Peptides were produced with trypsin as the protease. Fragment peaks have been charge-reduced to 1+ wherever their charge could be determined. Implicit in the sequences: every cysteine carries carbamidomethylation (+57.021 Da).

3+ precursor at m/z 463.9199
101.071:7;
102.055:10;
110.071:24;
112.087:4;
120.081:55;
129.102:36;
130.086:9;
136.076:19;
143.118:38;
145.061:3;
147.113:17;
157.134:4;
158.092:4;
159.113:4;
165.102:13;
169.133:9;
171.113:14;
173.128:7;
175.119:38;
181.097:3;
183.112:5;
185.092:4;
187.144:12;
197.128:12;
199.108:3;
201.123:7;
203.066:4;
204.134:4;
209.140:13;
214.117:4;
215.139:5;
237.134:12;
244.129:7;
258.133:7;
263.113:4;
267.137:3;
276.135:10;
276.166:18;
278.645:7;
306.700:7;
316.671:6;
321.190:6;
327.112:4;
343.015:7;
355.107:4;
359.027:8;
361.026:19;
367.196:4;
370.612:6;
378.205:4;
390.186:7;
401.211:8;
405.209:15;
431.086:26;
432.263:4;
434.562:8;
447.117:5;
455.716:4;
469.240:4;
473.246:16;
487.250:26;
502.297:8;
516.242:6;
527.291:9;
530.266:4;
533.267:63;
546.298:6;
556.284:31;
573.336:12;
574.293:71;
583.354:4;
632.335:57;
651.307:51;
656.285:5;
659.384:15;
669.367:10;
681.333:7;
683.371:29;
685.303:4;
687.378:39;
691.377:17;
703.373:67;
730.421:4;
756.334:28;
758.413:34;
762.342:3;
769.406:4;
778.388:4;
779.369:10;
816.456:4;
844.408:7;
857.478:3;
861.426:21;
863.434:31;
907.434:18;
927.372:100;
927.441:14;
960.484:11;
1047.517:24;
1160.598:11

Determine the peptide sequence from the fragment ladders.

The precursor at m/z 463.9199 with charge 3+ has a neutral mass of 1388.738 Da.

Starting from water plus a proton (19.018), the y series reads from the C-terminus:
y1 175.119: +156.101 = R
y2 276.166: +101.047 = T
y3 405.209: +129.043 = E
y4 533.267: +128.058 = Q
y5 632.335: +99.068 = V
y6 703.373: +71.038 = A
y7 816.456: +113.083 = L/I
Final y -> MH+: 573.29 = a stretch that the mass alone does not identify

Beginning at a proton (1.007), read the b ions from the N-terminus:
b ion 473.246: +472.239 = a stretch that the mass alone does not identify
b ion 574.293: +101.047 = T
b ion 687.378: +113.085 = L/I
b ion 758.413: +71.035 = A
b ion 857.478: +99.065 = V

Reading, N- to C-terminus: [gap 472.239]TLAVQETR (unresolved stretches are given as masses). L stands for leucine or isoleucine, which have the same mass.

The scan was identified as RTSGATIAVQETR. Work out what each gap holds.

472.239 Da is RTSGA, whose residues add up to 472.239.
Total: 1388.737 Da calculated, 1388.738 Da from the precursor.

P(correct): 99%
Fragment annotation:
  101.071 imm(Q)
  102.055 imm(E)
  112.087 imm(R-NH3)
  158.092 y1-NH3
  175.119 y1
  258.133 y4-H2O^2
  267.137 y4^2
  276.166 y2
  278.645 b6-H2O^2
  316.671 y5^2
  378.205 y11^3
  405.209 y3
  473.246 b5
  516.242 y4-NH3
  533.267 y4
  546.298 a6
  556.284 b6-H2O
  574.293 b6
  632.335 y5
  659.384 a7
  669.367 b7-H2O
  687.378 b7
  703.373 y6
  730.421 a8
  758.413 b8
  816.456 y7
  857.478 b9